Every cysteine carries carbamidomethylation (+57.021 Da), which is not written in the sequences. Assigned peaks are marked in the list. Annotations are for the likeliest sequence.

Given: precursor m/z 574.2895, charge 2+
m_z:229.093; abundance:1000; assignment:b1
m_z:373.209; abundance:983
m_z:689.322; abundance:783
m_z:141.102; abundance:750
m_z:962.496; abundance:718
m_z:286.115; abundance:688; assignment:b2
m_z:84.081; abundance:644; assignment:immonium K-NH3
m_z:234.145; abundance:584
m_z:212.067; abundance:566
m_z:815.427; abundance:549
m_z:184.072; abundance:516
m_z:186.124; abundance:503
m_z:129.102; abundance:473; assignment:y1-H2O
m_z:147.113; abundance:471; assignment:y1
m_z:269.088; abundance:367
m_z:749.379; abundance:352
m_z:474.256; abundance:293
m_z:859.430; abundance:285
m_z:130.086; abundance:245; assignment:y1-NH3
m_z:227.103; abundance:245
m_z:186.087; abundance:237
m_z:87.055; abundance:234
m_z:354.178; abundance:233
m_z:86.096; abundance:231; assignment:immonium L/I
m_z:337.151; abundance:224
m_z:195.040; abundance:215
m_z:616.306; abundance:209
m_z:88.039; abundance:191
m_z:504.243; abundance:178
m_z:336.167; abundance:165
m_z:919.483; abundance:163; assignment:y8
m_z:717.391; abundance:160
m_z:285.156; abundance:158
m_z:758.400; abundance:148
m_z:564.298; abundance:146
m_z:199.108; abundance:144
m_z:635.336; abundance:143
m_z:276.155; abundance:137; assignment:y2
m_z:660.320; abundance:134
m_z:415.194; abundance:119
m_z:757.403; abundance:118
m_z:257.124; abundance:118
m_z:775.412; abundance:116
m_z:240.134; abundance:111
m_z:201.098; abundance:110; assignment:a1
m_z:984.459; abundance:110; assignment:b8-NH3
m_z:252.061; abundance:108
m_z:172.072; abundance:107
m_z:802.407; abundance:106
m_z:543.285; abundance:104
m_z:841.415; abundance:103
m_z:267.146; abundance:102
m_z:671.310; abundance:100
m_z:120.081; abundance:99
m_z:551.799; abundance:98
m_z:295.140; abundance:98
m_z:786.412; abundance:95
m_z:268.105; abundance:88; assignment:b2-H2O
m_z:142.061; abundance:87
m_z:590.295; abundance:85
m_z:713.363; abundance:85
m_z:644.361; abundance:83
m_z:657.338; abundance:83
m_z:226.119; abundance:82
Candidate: [+42.0106]-WGKMLN[+0.9840]VEK
Reliability: good, 90%
Modified residues: acetylation on the N-terminus and deamidation on N6; Calculated mass: 1146.5743 Da; Mass error: -8.6 ppm; Bonds covered: 4 of 8; Measured neutral mass: 1146.564 Da

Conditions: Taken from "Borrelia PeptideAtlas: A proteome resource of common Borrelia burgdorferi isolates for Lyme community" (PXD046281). Material from Borreliella burgdorferi was analysed. Sample details: run type: fraction series; strain: B31-5A4; extract: total proteome, high pH reversed-phase fractionation; fraction: fraction 13.